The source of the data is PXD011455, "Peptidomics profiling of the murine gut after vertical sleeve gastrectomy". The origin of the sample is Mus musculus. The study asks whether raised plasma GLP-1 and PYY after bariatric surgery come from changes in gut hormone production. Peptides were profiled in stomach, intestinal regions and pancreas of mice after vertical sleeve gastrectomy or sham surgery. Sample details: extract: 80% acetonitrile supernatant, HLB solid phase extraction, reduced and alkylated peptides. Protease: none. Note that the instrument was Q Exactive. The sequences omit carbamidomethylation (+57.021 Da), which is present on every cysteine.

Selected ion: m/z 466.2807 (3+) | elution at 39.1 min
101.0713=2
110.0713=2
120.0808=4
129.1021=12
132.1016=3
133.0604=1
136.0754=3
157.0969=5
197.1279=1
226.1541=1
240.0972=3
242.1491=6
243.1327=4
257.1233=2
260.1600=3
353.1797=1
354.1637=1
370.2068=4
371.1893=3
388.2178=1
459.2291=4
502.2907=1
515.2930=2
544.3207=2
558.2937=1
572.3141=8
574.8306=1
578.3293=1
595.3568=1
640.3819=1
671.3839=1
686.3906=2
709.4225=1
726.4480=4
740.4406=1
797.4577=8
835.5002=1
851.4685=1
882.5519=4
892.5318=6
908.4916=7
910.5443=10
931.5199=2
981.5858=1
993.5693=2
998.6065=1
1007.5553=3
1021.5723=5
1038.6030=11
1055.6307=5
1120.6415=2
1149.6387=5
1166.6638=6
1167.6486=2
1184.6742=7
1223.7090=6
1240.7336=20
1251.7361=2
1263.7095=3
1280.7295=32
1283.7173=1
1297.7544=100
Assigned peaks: imm Q at 101.0713 | a2 at 129.1021 | y1 at 132.1016 | b2 at 157.0969 | int. PK at 226.1541 | y2-H2O at 242.1491 | y2-NH3 at 243.1327 | int. QQ at 257.1233 | y2 at 260.1600 | y3-H2O at 370.2068 | y3-NH3 at 371.1893 | y3 at 388.2178 | b6 at 558.2937 | int. PKIQQ at 595.3568 | y12-H2O++ at 640.3819 | b7 at 671.3839 | y6-NH3 at 709.4225 | y6 at 726.4480 | b11-NH3 at 1120.6415 | y11-NH3 at 1223.7090 | y11 at 1240.7336 | y12-NH3 at 1280.7295 | y12 at 1297.7544
Call: VGGSTRIPKIQQL (99%)
Calculated mass: 1395.8198 Da
Error: +0.3 ppm
Explained intensity: 62%
Backbone bonds with an ion: 7 of 12
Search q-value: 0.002
From protein: Endoplasmic reticulum chaperone BiP (Hspa5, P20029)
Location: 363-375
Neutral mass: 1395.820 Da
Order not fixed by the main ion series: G3-R6, P8-I10